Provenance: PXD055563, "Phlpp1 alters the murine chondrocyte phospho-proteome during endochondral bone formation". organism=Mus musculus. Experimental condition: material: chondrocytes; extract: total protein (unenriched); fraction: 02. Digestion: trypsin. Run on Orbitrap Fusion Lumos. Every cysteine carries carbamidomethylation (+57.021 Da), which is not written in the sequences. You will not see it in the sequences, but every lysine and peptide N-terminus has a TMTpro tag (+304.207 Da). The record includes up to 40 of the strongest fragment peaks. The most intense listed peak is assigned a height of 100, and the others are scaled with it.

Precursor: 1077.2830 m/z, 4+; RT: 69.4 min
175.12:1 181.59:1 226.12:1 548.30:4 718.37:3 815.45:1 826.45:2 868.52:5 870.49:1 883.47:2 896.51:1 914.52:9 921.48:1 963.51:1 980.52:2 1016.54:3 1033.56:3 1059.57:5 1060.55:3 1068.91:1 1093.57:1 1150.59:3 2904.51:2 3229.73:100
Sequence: AGDP[Oxidation]GLQGPAGAP[Oxidation]GEKGEP[Oxidation]GDDGPSGLDGP[Oxidation]PGPQGLAGQR, probability 25%; AGDP[Oxidation]GLQGPAGAP[Oxidation]GEKGEP[Oxidation]GDDGPSGLDGPP[Oxidation]GPQGLAGQR, probability 5%
Localization is not certain.
What each peak is under the best match: y1 = 175.12, y8 = 826.45, y9 = 883.47, y10 = 980.52, y11 = 1093.57, y12 = 1150.59, b3 = 548.30, b5 = 718.37, b8 = 1016.54, y10-NH3 = 963.51